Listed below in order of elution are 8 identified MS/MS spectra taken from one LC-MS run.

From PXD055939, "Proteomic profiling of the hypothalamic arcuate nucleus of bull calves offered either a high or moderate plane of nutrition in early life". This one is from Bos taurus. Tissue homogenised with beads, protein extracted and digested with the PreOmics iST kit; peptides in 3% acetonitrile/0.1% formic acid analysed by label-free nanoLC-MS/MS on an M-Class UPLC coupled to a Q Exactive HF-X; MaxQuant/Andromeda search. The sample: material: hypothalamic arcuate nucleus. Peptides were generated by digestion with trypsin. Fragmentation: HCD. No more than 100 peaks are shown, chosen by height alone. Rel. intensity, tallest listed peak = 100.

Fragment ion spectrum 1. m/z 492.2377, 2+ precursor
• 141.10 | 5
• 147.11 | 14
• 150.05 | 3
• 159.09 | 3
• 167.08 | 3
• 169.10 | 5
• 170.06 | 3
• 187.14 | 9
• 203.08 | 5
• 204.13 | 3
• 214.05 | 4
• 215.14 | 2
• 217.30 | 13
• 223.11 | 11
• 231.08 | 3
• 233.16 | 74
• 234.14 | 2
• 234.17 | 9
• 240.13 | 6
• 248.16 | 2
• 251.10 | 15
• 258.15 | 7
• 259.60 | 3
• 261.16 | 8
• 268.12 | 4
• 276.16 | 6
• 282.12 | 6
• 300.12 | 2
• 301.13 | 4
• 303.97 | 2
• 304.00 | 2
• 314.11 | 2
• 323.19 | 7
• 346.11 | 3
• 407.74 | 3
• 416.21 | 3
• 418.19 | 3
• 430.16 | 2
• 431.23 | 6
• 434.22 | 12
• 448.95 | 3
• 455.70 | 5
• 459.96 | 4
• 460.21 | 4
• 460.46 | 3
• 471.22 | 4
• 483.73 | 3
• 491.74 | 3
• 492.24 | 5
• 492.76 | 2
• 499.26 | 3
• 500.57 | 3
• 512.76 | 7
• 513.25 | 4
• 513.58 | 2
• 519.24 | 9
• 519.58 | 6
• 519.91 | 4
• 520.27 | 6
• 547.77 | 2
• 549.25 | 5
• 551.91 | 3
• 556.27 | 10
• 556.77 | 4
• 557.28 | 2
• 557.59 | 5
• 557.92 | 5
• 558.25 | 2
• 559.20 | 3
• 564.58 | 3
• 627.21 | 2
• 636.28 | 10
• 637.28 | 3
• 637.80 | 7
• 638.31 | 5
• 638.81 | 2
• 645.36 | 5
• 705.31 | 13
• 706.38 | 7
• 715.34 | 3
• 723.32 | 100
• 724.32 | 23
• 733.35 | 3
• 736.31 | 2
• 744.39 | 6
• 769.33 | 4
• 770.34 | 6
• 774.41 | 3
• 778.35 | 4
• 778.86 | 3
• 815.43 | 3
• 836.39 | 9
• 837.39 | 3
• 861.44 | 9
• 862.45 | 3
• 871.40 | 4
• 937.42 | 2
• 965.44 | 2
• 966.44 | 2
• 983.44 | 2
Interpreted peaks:
147.11	y1+ +K
276.16	y2+ +E
434.22	y4+ +GT
549.25	y5+ +D
636.28	y6+ +S
723.32	y7+ +S
836.39	y8+ +I
261.16	b2+ +FI
258.15	y2-H2O+
416.21	y4-H2O+
705.31	y7-H2O+
233.16	a2+
492.24	prec++
234.17	a2+ iso1
637.28	y6+ iso1
724.32	y7+ iso1
837.39	y8+ iso1
Candidate: FISSDGTEK, near certain
Backbone bonds with an ion: 7 of 8
Source protein: Ankyrin 2 (ANK2, A0AAA9T728)
Organism: Bos taurus

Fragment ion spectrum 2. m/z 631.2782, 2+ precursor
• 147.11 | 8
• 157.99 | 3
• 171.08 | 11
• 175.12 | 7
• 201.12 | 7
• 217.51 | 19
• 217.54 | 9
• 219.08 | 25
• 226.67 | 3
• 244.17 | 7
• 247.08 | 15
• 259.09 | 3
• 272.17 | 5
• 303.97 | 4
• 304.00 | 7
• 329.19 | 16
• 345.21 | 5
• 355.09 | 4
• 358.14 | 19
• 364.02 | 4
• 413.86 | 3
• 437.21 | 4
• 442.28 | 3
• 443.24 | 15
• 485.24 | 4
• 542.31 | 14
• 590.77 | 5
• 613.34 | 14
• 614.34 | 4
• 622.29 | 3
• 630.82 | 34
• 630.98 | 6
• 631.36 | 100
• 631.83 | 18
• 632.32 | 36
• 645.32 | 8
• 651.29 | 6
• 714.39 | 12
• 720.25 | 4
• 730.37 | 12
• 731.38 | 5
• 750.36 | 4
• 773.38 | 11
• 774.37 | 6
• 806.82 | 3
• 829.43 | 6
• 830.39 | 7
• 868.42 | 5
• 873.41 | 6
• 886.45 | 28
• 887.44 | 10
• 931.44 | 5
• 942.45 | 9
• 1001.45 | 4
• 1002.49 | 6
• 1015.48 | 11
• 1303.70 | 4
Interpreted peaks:
175.12	y1+ +R
329.19	y3+ +PG
443.24	y4+ +N
542.31	y5+ +V
613.34	y6+ +A
714.39	y7+ +T
886.45	y9+ +GD
1015.48	y10+ +E
247.08	b2+ +DM
720.25	b7+
868.42	y9-H2O+
219.08	a2+
614.34	y6+ iso1
887.44	y9+ iso1
Candidate: DMEGDTAVNPGR, near certain
Backbone bonds with an ion: 8 of 11

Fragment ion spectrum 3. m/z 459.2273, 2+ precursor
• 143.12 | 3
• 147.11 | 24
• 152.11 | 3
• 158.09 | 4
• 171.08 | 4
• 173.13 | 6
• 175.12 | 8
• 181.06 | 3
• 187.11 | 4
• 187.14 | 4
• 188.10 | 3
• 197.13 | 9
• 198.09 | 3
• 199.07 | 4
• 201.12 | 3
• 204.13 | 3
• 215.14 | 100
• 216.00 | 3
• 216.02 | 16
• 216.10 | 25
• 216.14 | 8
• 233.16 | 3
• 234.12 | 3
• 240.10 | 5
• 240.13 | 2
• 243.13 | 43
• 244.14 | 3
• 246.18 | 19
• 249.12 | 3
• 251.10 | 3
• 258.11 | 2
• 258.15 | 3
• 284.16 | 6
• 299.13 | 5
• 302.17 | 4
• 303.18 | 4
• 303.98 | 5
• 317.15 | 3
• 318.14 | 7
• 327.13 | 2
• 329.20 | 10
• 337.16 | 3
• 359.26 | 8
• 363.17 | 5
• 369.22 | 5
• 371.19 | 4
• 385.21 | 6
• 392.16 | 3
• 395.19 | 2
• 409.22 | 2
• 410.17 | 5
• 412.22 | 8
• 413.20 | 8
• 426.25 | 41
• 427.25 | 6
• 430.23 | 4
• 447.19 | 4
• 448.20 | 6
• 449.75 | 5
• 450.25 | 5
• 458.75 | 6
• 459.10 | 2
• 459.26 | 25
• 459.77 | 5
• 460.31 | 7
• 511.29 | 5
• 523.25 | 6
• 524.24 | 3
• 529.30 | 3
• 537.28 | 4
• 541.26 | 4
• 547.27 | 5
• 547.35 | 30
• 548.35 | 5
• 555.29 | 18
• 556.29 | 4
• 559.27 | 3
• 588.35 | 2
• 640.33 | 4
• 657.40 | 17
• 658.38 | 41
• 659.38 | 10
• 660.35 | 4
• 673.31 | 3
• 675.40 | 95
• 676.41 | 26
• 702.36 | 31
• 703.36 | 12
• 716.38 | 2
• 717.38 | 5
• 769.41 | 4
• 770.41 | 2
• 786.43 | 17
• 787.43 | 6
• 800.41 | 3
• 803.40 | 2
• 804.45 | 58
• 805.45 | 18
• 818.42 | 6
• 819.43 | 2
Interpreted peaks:
175.12	y1+ +R
369.22	y3+ +PP
426.25	y4+ +G
555.29	y5+ +E
702.36	y6+ +F
216.10	b2+ +TN
363.17	b3+ +F
158.09	y1-NH3+
409.22	y4-NH3+
537.28	y5-H2O+
198.09	b2-H2O+
199.07	b2-NH3+
188.10	a2+
427.25	y4+ iso1
556.29	y5+ iso1
703.36	y6+ iso1
Candidate: TNFEGPPR, near certain
Backbone bonds with an ion: 5 of 7
Source protein: Fibronectin type III and SPRY domain-containing protein 1 (FSD1, Q05B84)
Organism: Bos taurus
Likely co-fragmented peptide: VGTLVGEDK/2 at m/z 459.25, with y1+ 147.11, b3+ 258.15, y4+ 448.20, y5+ 547.27, y6+ 660.35, y8+ 818.42

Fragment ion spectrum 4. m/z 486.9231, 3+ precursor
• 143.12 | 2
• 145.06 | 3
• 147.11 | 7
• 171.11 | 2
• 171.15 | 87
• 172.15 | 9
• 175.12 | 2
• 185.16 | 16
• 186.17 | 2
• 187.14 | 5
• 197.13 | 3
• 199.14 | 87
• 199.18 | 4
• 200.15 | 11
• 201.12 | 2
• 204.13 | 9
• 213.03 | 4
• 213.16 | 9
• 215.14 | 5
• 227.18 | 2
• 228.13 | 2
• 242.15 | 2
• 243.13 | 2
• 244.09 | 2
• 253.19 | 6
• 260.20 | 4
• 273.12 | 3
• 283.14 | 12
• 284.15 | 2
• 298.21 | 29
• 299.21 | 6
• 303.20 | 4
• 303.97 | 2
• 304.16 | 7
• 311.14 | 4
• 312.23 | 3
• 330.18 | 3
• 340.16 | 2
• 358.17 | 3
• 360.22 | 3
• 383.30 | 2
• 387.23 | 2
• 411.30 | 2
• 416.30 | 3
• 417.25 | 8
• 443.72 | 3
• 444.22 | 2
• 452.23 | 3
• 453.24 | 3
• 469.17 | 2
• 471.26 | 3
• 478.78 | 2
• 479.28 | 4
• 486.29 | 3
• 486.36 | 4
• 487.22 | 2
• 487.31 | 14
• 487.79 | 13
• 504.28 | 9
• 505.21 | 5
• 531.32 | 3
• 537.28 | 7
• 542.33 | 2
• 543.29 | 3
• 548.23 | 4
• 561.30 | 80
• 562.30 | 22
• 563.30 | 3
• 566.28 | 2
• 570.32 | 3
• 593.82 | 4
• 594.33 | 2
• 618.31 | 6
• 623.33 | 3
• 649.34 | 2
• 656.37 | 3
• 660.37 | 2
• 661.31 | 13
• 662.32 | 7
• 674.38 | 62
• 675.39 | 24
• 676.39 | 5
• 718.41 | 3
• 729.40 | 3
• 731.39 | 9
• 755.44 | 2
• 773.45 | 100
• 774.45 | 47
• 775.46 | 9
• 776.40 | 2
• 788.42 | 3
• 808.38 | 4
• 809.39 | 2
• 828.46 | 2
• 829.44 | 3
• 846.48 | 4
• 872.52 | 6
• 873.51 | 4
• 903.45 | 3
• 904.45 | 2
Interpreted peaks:
147.11	y1+ +K
416.30	y3+ +LR
531.32	y4+ +D
660.37	y5+ +E
903.45	y7+ +QD
452.23	y7++
537.28	y9++ +GL
593.82	y10++ +L
145.06	b2+ +SG
273.12	b3+ +Q
443.72	y7-NH3++
649.34	y11-NH3++
594.33	y10++ iso1
904.45	y7+ iso1
Candidate: SGQLGLQDEDLRK, very likely
Backbone bonds with an ion: 8 of 12
Source protein: Secretogranin-2 (SCG2, P20616)
Organism: Bos taurus

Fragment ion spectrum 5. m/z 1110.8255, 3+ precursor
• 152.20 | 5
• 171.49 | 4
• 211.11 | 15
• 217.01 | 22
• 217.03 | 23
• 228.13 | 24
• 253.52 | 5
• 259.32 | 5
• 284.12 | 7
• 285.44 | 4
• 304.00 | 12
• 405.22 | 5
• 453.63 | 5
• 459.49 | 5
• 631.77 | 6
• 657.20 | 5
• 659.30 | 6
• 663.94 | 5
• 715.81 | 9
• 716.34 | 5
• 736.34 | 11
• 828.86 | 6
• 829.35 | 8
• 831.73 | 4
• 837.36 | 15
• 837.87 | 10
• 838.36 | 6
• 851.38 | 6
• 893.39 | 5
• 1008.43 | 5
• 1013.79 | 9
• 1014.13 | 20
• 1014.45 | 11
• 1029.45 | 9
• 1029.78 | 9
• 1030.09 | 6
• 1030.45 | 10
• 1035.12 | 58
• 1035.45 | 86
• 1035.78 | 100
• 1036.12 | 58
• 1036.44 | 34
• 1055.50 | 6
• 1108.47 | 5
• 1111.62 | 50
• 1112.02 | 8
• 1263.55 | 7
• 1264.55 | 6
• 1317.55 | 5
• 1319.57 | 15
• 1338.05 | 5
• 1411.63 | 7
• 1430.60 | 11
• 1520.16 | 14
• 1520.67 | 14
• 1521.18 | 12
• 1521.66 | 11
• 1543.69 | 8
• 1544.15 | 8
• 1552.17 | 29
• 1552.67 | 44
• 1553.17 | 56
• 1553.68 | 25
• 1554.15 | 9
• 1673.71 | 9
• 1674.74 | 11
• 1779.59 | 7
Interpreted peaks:
736.34	y6+
851.38	y7+ +D
1108.47	y9+ +QE
631.77	y11++ +PG
1319.57	y12+ +G
1673.71	y15+ +PEQ
837.36	y15++
1552.17	y27++
1035.12	y27+++
228.13	b2+ +VQ
1543.69	b13+
1430.60	y13-NH3+
715.81	y13-NH3++
828.86	y15-NH3++
1338.05	y23-NH3++
1520.16	y27-CH4SO++
211.11	b2-NH3+
837.87	y15++ iso1
1035.45	y27+++ iso1
1035.78	y27+++ iso2
1036.12	y27+++ iso3
1520.67	y27-CH4SO++ iso1
1521.18	y27-CH4SO++ iso2
1552.67	y27++ iso1
1553.17	y27++ iso2
1553.68	y27++ iso3
Candidate: VQPGEQC[Carbamidomethyl]M[Oxidation]YILHANPEQGPGQEDSNC[Carbamidomethyl]VTR, very likely
Backbone bonds with an ion: 8 of 28
Source protein: ferroxidase (CP, A0A3Q1NJB1)
Organism: Bos taurus

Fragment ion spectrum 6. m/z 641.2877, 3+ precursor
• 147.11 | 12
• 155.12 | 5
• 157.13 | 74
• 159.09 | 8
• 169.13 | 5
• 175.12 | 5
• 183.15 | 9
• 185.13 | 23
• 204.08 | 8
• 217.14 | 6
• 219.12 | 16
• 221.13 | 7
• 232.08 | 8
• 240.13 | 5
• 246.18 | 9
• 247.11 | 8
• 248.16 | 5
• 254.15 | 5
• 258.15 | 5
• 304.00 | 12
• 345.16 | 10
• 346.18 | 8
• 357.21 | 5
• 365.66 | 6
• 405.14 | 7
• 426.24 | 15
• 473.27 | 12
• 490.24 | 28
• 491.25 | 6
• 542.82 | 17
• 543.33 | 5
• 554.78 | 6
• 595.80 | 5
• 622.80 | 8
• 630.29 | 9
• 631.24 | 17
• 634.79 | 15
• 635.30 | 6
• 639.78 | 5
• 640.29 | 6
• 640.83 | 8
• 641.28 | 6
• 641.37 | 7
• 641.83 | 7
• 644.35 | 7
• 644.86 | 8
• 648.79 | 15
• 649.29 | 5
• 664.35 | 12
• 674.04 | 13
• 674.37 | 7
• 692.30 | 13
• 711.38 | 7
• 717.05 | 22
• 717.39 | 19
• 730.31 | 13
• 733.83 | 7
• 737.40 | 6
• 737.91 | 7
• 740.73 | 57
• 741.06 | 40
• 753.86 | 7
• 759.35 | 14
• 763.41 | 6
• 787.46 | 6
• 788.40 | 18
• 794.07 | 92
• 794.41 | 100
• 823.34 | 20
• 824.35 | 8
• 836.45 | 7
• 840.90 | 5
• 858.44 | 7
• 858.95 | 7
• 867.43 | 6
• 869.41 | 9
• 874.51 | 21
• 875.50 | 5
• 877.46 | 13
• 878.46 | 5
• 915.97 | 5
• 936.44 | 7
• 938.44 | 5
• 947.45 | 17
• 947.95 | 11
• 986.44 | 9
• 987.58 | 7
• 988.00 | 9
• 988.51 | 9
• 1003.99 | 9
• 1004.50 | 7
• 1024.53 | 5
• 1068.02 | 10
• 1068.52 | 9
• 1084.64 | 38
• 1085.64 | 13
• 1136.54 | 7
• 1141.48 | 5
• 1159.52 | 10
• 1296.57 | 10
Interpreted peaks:
175.12	y1+ +R
490.24	y4+ +PAM[Oxidation]
692.30	y6+ +SD
823.34	y7+ +M
936.44	y8+ +I
405.14	b4+
631.24	b6+ +PE
730.31	b7+ +V
426.24	y4-CH4SO+
759.35	y7-CH4SO+
641.28	prec+++
491.25	y4+ iso1
824.35	y7+ iso1
Candidate: AM[Oxidation]ADPEVQQIMSDPAM[Oxidation]R, very likely
Backbone bonds with an ion: 8 of 16

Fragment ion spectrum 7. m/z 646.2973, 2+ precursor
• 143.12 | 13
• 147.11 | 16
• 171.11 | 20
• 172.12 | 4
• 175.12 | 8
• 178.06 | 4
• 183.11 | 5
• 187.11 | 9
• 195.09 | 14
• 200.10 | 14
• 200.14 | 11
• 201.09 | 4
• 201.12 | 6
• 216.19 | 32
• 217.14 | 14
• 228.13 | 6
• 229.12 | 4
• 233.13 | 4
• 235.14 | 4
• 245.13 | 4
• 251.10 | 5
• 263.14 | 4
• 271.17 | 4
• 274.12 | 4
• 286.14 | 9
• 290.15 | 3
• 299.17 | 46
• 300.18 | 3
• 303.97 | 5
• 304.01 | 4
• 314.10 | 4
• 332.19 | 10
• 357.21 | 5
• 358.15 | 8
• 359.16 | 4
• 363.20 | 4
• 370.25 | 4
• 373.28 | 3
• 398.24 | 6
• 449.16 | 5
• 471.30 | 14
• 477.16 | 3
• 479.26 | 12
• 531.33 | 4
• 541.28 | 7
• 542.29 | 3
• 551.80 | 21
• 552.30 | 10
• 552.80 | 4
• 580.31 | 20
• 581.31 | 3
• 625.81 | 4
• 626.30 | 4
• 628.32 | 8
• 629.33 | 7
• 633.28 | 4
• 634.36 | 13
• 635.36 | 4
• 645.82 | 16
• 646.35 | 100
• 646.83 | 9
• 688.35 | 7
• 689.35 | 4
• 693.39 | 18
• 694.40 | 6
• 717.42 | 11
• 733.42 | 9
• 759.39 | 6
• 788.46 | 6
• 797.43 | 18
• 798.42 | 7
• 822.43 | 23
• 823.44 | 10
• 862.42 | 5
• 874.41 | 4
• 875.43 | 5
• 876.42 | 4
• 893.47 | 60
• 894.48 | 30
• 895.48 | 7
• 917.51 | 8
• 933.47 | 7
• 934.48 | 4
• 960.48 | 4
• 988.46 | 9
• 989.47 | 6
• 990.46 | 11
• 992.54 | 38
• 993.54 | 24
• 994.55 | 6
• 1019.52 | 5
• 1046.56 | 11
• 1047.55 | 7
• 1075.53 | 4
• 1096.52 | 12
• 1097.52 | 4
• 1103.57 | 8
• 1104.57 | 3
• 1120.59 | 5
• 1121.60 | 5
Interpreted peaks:
147.11	y1+ +K
373.28	y3+ +LL
634.36	y5+ +NM[Oxidation]
797.43	y6+ +Y
314.10	b3-H2O+
477.16	b4-H2O+
635.36	y5+ iso1
798.42	y6+ iso1
Candidate: ESDYYNM[Oxidation]LLK, very likely
Backbone bonds with an ion: 4 of 9
Source protein: AP-1 complex subunit beta-1 (AP2B1, Q08DS7)
Organism: Bos taurus
Likely co-fragmented peptide: VAQVAEITFGQK/2 at m/z 645.86, with b2+ 171.11, b3+ 299.17, y3+ 332.19, b4+ 398.24, y4+ 479.26, y5+ 580.31, y6+ 693.39, y7+ 822.43, y8+ 893.47, y9+ 992.54

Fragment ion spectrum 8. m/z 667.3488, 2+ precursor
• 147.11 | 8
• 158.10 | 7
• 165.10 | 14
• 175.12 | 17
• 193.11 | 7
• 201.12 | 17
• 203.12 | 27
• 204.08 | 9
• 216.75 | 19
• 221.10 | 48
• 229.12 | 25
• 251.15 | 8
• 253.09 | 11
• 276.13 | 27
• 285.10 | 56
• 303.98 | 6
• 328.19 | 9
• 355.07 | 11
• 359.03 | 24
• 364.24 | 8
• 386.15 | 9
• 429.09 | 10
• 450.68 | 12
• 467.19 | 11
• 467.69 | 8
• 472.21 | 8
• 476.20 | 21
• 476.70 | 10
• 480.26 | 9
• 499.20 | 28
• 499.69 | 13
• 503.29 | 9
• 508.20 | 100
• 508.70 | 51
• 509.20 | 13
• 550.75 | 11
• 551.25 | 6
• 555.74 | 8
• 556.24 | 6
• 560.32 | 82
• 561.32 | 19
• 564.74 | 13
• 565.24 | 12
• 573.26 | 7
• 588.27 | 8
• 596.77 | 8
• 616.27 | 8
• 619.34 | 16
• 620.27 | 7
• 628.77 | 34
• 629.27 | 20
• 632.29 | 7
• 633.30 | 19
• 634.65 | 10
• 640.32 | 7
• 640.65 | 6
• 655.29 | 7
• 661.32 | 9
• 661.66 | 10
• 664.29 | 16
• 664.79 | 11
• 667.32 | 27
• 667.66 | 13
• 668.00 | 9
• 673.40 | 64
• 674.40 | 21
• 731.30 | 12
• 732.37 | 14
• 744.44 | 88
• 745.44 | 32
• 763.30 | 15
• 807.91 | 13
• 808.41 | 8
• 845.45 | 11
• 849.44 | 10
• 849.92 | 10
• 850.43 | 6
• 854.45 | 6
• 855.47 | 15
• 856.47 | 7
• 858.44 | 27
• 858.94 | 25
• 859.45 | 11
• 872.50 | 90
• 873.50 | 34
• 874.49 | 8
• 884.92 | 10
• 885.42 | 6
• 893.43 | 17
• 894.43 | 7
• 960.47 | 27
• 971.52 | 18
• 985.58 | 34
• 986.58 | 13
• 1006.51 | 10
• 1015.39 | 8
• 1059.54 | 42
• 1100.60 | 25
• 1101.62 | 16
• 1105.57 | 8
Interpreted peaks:
147.11	y1+ +K
893.43	y7+
1006.51	y8+ +L
1105.57	y9+ +V
229.12	b2+ +VE
328.19	b3+ +V
201.12	a2+
894.43	y7+ iso1
Candidate: VEVLYEDEPLK, very likely
Backbone bonds with an ion: 4 of 10
Source protein: Polycomb group RING finger protein 2 (PCGF2, E1BMR4)
Organism: Bos taurus
Likely co-fragmented peptide: M[Oxidation]HTTFEHDIQALGTQVR/3 at m/z 667.33, with y1+ 175.12, b2+ 285.10, b3+ 386.15, y4+ 503.29, y5+ 560.32, y6+ 673.40, y7+ 744.44, b6+ 763.30, y8+ 872.50, y9+ 985.58, b8+ 1015.39, y10+ 1100.60